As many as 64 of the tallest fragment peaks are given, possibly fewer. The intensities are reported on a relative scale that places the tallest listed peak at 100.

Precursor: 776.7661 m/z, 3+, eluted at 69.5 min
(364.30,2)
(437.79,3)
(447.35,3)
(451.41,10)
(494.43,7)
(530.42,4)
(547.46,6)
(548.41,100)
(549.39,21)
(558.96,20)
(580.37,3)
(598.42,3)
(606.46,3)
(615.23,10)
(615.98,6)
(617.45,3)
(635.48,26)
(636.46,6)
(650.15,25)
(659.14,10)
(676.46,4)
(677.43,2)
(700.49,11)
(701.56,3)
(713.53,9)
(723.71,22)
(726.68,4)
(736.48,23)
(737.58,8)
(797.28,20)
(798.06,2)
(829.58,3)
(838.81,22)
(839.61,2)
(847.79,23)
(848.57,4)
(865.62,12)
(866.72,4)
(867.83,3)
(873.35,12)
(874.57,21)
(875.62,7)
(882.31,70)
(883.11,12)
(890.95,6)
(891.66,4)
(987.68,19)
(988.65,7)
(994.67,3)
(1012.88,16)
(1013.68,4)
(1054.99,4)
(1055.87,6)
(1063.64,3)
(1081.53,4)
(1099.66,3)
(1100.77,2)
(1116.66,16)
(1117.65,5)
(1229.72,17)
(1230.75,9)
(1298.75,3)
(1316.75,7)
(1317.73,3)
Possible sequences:
  (itraq8)-NQEVVIEISFETSPK(itraq8), probability 99%
Chemical formula: C90[13C]14H170N24[15N]2O33 | Error: -3.0 ppm | Share of listed intensity explained: 80% | Cleavages seen: 12 of 14 | Observed mass: 2327.276 Da
Peak labels:
mz,ion
451.41,y1
548.41,y2
635.48,y3
736.48,y4
865.62,y5
1099.66,y7
547.46,b2
676.46,b3
874.57,b5
987.68,b6
1116.66,b7
558.96,b7++
1229.72,b8
615.23,b8++
1316.75,b9
659.14,b9++
797.28,b11++
847.79,b12++
617.45,y3-H2O
994.67,y6-H2O
606.46,b8-H2O++
1298.75,b9-H2O
650.15,b9-H2O++
723.71,b10-H2O++
838.81,b12-H2O++
882.31,b13-H2O++
549.39,y2 13C
636.46,y3 13C
737.58,y4 13C
866.72,y5 13C
875.62,b5 13C
988.65,b6 13C
1100.77,y7 13C
1117.65,b7 13C
1230.75,b8 13C
1317.73,b9 13C

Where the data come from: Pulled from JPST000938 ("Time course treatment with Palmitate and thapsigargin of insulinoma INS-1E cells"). Organism: Rattus rattus. Sample details: material: INS-1E insulinoma cells; strain: INS-1E. The protein sample was treated with trypsin for digestion. Instrument and fragmentation method: LTQ Orbitrap Velos, CID. Expect fragment mass errors of up to 0.5 m/z.